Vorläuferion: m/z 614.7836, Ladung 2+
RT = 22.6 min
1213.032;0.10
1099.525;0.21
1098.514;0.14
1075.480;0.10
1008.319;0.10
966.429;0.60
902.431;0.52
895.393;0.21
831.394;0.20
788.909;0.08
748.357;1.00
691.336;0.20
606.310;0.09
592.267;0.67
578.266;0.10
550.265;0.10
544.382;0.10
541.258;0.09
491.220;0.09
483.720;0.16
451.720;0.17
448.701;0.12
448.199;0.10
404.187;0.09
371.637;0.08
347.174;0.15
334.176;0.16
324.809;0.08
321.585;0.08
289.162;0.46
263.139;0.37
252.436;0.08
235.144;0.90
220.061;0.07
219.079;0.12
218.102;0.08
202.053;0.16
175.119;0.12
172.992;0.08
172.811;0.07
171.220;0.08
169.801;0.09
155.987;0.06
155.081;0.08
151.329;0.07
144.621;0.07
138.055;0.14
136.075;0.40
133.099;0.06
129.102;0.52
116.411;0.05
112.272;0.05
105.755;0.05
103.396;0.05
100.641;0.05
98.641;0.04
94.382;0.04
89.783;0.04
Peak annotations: y1 +R at 175.119, y2 +N at 289.162, y3 +D at 404.187, y4 +S at 491.220, y5 +T at 592.267, y6 +V at 691.336, y7 +G at 748.357, y8 +M[Oxidation] at 895.393, y8^2 at 448.199, y9 +A at 966.429, y9^2 at 483.720, b2 +YV at 263.139, b3 +A at 334.176, y8-64 at 831.394, y9-64 at 902.431, y9-64^2 at 451.720, a2 at 235.144, int AM[Oxidation] at 219.079, imm Y at 136.075
Top candidate: YVAM[Oxidation]GVTSDNR - very high
Mods: oxidation on M4
Mass error: -2.2 ppm
Intensity explained: 63%
Bonds covered: 9 of 10
Neutral mass: 1227.553 Da

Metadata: The sample was obtained from Prevotella intermedia ATCC 25611 = DSM 20706. Peptides were produced with trypsin as the protease. MS instrument: Orbitrap Fusion Lumos.